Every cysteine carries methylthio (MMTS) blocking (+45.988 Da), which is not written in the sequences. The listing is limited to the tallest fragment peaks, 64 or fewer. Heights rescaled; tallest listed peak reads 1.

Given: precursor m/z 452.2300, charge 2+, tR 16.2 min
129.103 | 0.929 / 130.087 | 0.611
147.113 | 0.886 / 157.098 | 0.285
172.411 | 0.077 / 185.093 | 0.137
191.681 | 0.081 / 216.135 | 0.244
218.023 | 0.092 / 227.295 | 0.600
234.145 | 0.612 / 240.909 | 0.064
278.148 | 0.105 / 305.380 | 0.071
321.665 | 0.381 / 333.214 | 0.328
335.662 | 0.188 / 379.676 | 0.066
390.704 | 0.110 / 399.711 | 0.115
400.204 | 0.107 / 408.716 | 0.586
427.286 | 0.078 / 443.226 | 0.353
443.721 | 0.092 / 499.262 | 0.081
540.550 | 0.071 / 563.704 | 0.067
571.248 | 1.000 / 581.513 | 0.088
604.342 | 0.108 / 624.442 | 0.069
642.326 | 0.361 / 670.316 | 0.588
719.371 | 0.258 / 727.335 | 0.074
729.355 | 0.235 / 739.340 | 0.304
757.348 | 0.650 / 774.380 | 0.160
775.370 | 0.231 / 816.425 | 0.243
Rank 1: SPDRDVSK
Confidence in the match: very strong
Modified residues: none; Molecular formula: C36H62N12O15; Monoisotopic mass: 902.4458 Da; Error: -0.3 ppm; Bond coverage: 6 of 7; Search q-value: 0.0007; Order not fixed by the main ion series: R4-D5
Explained peaks:
129.103	y1-H2O
130.087	y1-NH3
147.113	y1
157.098	a2
185.093	b2
216.135	y2-H2O
234.145	y2
333.214	y3
335.662	b6^2+
399.711	y7-H2O^2+
400.204	y7-NH3^2+
408.716	y7^2+
443.226	parent-H2O^2+
443.721	parent-NH3^2+
571.248	b5
604.342	y5
642.326	a6
670.316	b6
719.371	y6
729.355	a7
739.340	b7-H2O
757.348	b7
816.425	y7

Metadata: The sample material stems from Arabidopsis thaliana. Cleaved with trypsin. Instrument: Orbitrap Exploris 480, HCD.